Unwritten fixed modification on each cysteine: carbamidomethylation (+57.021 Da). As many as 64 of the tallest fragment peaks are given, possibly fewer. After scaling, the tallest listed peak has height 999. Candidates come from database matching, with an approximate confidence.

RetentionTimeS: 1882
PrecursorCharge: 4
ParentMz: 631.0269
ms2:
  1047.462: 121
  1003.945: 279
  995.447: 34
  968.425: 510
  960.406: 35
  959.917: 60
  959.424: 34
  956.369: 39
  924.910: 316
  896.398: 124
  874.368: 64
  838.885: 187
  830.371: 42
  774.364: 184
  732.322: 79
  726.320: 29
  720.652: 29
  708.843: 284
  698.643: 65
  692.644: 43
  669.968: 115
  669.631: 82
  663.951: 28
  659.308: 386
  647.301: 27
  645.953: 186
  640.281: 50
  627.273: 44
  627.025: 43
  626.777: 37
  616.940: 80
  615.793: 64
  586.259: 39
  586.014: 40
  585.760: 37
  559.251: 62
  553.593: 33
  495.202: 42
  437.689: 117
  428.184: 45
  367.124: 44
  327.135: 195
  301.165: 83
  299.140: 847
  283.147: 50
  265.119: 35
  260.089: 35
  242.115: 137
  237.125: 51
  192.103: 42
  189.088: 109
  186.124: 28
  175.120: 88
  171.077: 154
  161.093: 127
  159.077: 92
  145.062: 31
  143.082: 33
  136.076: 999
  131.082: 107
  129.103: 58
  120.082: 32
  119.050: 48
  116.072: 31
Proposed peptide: YYTSASGDEMVSLKDYCTRM(ox)K
Posterior probability: 0.90
Modified residues: oxidation on M20; Formula: C106H165N27O38S3; Calculated mass: 2520.0971 Da; Precursor mass error: -7.4 ppm; Matched intensity: 74%; Bond coverage: 14 of 20; Protein's organism: Homo sapiens; Measured neutral mass: 2520.078 Da
Fragment annotation:
136.076: Imm-Y
299.140: a2
968.425: y16^2
659.308: y10^2
924.910: y15^2
708.843: y11^2
1003.945: y17^2
327.135: b2
838.885: y13^2
645.953: y16^3
774.364: y12^2
896.398: y14^2
1047.462: y18^2
437.689: y6^2
669.968: y17^3 iso1
669.631: y17^3
616.940: y15^3
732.322: y19^3
698.643: y18^3
615.793: y9^2
559.251: y8^2
959.917: y16-NH3^2
428.184: b3
627.273: parent-NH3^4 iso2
627.025: parent-NH3^4 iso1
830.371: y13-NH3^2
495.202: y7^2
626.777: parent-NH3^4
959.424: y16-H2O^2

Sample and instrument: Species: Homo sapiens. The proteins were cleaved with trypsin. Fragmented by HCD.